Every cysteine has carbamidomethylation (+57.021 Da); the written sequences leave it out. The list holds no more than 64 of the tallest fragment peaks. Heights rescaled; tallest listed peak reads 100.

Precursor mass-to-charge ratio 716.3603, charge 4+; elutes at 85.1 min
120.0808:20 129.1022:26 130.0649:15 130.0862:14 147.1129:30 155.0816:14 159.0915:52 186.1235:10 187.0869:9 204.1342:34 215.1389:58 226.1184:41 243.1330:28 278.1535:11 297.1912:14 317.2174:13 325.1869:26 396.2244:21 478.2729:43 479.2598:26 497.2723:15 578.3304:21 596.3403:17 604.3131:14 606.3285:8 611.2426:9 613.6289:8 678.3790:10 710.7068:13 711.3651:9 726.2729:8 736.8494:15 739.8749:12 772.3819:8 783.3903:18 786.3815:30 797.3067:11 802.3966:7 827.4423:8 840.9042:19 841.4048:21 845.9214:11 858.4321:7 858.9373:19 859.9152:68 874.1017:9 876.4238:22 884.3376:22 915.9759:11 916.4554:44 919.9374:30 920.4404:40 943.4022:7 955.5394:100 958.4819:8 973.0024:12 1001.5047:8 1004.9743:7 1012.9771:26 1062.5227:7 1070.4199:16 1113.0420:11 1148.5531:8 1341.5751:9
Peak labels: 147.1129 -> y1, 278.1535 -> y2, 955.5394 -> y8, 478.2729 -> y8²⁺, 604.3131 -> y10²⁺, 711.3651 -> y12²⁺, 739.8749 -> y13²⁺, 783.3903 -> y14²⁺, 840.9042 -> y15²⁺, 876.4238 -> y16²⁺, 919.9374 -> y17²⁺, 613.6289 -> y17³⁺, 1012.9771 -> y18²⁺, 1062.5227 -> y19²⁺, 1113.0420 -> y20²⁺, 1148.5531 -> y21²⁺, 874.1017 -> y25³⁺, 243.1330 -> b2, 129.1022 -> y1-H2O, 130.0862 -> y1-NH3, 215.1389 -> a2, 155.0816 -> int PG, 226.1184 -> int PGA, 325.1869 -> int PGAV, 396.2244 -> int PGAVA, 497.2723 -> int PGAVAT, 159.0915 -> immonium W, 841.4048 -> y15²⁺ 13C, 920.4404 -> y17²⁺ 13C
Peptide matches:
- LEPGAVATVWSADSGVDHDPPRDIVMK (prob. 0.99)
Monoisotopic mass: 2861.4018 Da; Error: +3.6 ppm; Explained intensity: 57%; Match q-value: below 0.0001; From protein: Lamin-C-like (LOC113501742, A0A7E5WDM1); Location: 523-549; Residues whose order the peaks leave open: L1-E2, P3-V6, V16-D17, H18-D19, P20-V25

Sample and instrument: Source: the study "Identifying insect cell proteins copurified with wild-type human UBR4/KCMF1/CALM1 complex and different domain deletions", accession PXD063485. organism=Trichoplusia ni. Experimental condition: strain: High Five cells; material: purified recombinant human UBR4/KCMF1/CALM1 complex with copurified insect proteins; extract: HisTrap affinity and size-exclusion purification. Digestion was done with trypsin. Instrument and fragmentation method: Orbitrap Exploris 480, HCD.